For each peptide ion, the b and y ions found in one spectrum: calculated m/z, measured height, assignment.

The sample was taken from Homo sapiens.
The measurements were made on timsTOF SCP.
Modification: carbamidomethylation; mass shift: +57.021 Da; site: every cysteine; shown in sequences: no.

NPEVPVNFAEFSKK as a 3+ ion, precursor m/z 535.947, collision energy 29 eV
<pre>
picco 341.146: 82.3 "b_3"
picco 355.198: 66.0 "y_6 2+"
picco 362.240: 46.9 "y_3"
picco 428.732: 88.4 "y_7 2+"
picco 440.214: 93.9 "b_4"
picco 485.753: 52.4 "y_8 2+"
picco 509.308: 46.9 "y_4"
picco 535.287: 82.3 "y_9 2+"
picco 537.267: 38.8 "b_5"
picco 583.814: 94.6 "y_10 2+"
picco 633.348: 52.4 "y_11 2+"
picco 636.335: 32.0 "b_6"
picco 638.351: 100.0 "y_5"
picco 697.869: 71.4 "y_12 2+"
picco 709.388: 59.9 "y_6"
picco 746.396: 72.1 "y_13 2+"
picco 750.378: 38.8 "b_7"
picco 856.456: 70.1 "y_7"
picco 897.446: 33.3 "b_8"
picco 970.499: 35.4 "y_8"
picco 1069.568: 33.3 "y_9"
</pre>

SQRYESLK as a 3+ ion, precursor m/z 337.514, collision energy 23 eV
<pre>
picco 260.197: 52.1 "y_2"
picco 268.135: 62.3 "b_4 2+"
picco 320.171: 67.1 "y_5 2+"
picco 347.229: 88.6 "y_3"
picco 372.199: 100.0 "b_3"
picco 398.222: 68.8 "y_6 2+"
picco 462.251: 35.3 "y_7 2+"
picco 476.271: 76.0 "y_4"
picco 639.335: 65.3 "y_5"
picco 664.305: 34.1 "b_5"
</pre>

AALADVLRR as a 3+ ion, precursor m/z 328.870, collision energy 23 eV
<pre>
picco 272.190: 76.2 "y_4 2+"
picco 329.703: 100.0 "y_5 2+"
picco 365.222: 70.8 "y_6 2+"
picco 421.764: 51.0 "y_7 2+"
picco 444.304: 36.1 "y_3"
picco 457.283: 56.4 "y_8 2+"
picco 543.373: 46.3 "y_4"
picco 658.399: 63.3 "y_5"
picco 729.437: 72.8 "y_6"
</pre>

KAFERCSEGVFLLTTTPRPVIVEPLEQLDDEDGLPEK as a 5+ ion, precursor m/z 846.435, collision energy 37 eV
<pre>
picco 373.208: 86.9 "y_3"
picco 440.211: 53.6 "b_7 2+"
picco 543.314: 41.8 "y_5"
picco 565.764: 49.0 "y_10 2+"
picco 582.777: 84.3 "b_10 2+"
picco 656.311: 100.0 "b_11 2+"
picco 712.853: 64.7 "b_12 2+"
picco 769.395: 84.3 "b_13 2+"
picco 787.383: 54.2 "y_7"
picco 799.383: 77.1 "y_14 2+"
picco 819.919: 59.5 "b_14 2+"
picco 870.443: 43.8 "b_15 2+"
picco 902.410: 53.6 "y_8"
picco 920.967: 86.3 "b_16 2+"
picco 1017.437: 60.1 "y_9"
picco 1251.681: 87.6 "b_22 2+"
</pre>

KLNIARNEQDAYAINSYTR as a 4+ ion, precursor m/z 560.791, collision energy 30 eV
<pre>
picco 320.656: 41.0 "y_5 2+"
picco 377.198: 20.7 "y_6 2+"
picco 439.230: 30.9 "y_3"
picco 526.262: 45.2 "y_4"
picco 534.301: 4.9 "b_9 2+"
picco 591.815: 43.2 "b_10 2+"
picco 627.333: 87.9 "b_11 2+"
picco 640.305: 100.0 "y_5"
picco 708.865: 52.6 "b_12 2+"
picco 744.384: 18.3 "b_13 2+"
picco 753.389: 25.7 "y_6"
picco 800.926: 14.6 "b_14 2+"
picco 824.426: 28.6 "y_7"
picco 1067.596: 16.8 "b_9"
</pre>

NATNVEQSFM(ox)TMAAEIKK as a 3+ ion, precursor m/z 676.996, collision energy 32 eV
<pre>
picco 275.208: 66.8 "y_2"
picco 388.292: 38.3 "y_3"
picco 517.334: 14.0 "y_4"
picco 519.770: 54.4 "y_9 2+"
picco 588.372: 39.4 "y_5"
picco 659.409: 25.9 "y_6"
picco 757.348: 48.2 "b_7"
picco 765.371: 47.1 "y_13 2+"
picco 790.449: 53.4 "y_7"
picco 814.905: 71.0 "y_14 2+"
picco 922.450: 57.0 "y_16 2+"
picco 957.969: 100.0 "y_17 2+"
picco 991.448: 25.4 "b_9"
</pre>